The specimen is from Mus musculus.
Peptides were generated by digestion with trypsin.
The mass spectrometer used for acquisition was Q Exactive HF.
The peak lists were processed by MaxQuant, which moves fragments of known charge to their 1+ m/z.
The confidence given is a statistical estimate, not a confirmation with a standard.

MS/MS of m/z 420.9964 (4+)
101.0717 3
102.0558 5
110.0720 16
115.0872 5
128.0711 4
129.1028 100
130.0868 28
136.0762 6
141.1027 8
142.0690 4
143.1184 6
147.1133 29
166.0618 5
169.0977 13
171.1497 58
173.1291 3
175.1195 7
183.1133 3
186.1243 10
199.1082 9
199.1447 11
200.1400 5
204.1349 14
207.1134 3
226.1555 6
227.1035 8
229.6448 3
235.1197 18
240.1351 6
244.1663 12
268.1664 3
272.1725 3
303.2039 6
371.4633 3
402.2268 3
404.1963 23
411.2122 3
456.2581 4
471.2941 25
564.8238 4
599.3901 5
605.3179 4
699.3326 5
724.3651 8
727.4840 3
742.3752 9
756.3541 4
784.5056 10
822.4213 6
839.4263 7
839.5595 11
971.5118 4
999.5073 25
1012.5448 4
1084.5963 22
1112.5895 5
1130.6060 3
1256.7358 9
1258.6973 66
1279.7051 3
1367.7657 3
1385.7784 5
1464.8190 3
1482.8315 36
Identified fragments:
immonium E 102.06
y1-H2O 129.10
y1-NH3 130.09
y1 147.11
a2 171.15
y2-H2O 186.12
b2 199.14
y2 204.13
b5-H2O^2+ 268.17
y3 303.20
y14^4+ 371.46
y5 471.29
y11^2+ 564.82
y6 599.39
y7 784.51
y12 1256.74
y13-H2O 1367.77
y13 1385.78
y14-H2O 1464.82
y14 1482.83
Likeliest peptide: VVPEKGTADK(+57.02)KPAVGK
Confidence in the match: weak
Not ruled out: VVPEKGTAD(+57.02)KKPAVGK - very weak
Too few site-determining ions to place the modification firmly.